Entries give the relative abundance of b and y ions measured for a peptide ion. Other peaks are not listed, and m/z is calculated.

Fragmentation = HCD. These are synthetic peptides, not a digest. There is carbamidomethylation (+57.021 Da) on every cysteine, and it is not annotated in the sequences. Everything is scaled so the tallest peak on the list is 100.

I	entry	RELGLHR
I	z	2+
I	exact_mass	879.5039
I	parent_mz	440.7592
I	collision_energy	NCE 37
175.119 = 100 "y1";
569.341 = 42 "b5";
724.410 = 25 "y6";
706.399 = 24 "b6";
595.367 = 21 "y5";
482.283 = 16 "y4";
456.257 = 14 "b4";
312.178 = 6 "y2";
353.703 = 6 "b6²⁺";
286.151 = 5 "b2";
362.709 = 5 "y6²⁺"

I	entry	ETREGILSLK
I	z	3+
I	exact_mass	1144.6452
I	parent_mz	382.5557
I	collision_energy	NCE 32
147.113 = 100 "y1";
347.229 = 85 "y3";
460.313 = 65 "y4";
260.197 = 57 "y2";
573.263 = 25 "b5";
686.347 = 7 "b6";
230.660 = 6 "y4²⁺";
387.199 = 4 "b3";
508.809 = 4 "y9²⁺";
458.285 = 3 "y8²⁺";
630.419 = 1 "y6"

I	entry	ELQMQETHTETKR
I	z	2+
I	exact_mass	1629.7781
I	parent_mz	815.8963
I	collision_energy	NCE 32
1260.600 = 100 "y10";
1001.501 = 97 "y8";
1129.560 = 92 "y9";
175.119 = 75 "y1";
872.458 = 69 "y7";
371.193 = 63 "b3";
694.833 = 62 "y11²⁺";
771.411 = 57 "y6";
634.352 = 56 "y5";
630.804 = 42 "y10²⁺";
404.262 = 30 "y3";
533.304 = 27 "y4";
1388.659 = 24 "y11";
502.233 = 18 "b4";
565.283 = 15 "y9²⁺";
630.292 = 14 "b5";
303.214 = 13 "y2";
243.134 = 11 "b2";
501.254 = 11 "y8²⁺";
751.375 = 10 "y12²⁺";
997.441 = 10 "b8"

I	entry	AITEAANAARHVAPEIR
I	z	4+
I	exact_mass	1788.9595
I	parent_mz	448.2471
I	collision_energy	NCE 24
535.953 = 100 "y15³⁺";
688.381 = 40 "y13²⁺";
514.298 = 14 "y4";
185.128 = 12 "b2";
652.863 = 11 "y12²⁺";
459.257 = 9 "y13³⁺";
257.653 = 8 "y4²⁺";
288.203 = 8 "y2";
502.271 = 8 "y14³⁺";
585.336 = 7 "y5";
617.344 = 7 "y11²⁺";
752.903 = 4 "y14²⁺";
524.804 = 3 "y9²⁺";
560.323 = 3 "y10²⁺";
573.648 = 3 "y16³⁺";
684.404 = 2 "y6";
286.176 = 1 "b3";
435.578 = 1 "y12³⁺";
603.323 = 1 "b12²⁺"

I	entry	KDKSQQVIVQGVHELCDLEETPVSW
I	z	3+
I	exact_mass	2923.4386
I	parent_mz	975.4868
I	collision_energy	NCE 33
292.129 = 100 "y2";
488.250 = 46 "y4";
205.097 = 42 "y1";
982.997 = 13 "b17²⁺";
1039.539 = 11 "b18²⁺";
927.526 = 8 "b8";
1104.060 = 8 "b19²⁺";
814.442 = 7 "b7";
1169.573 = 7 "y20²⁺";
589.298 = 6 "y5";
1026.594 = 5 "b9";
1105.544 = 5 "y19²⁺";
1168.581 = 5 "b20²⁺";
244.129 = 4 "b2";
372.224 = 4 "b3";
715.373 = 4 "b6";
845.468 = 4 "b15²⁺";
1219.105 = 4 "b21²⁺";
587.315 = 3 "b5";
788.926 = 3 "b14²⁺";
925.483 = 3 "b16²⁺";
391.198 = 2 "y3";
407.725 = 2 "b7²⁺";
464.267 = 2 "b8²⁺";
724.404 = 2 "b13²⁺";
1154.653 = 2 "b10";
513.801 = 1 "b9²⁺";
577.830 = 1 "b10²⁺";
1317.166 = 1 "b23²⁺"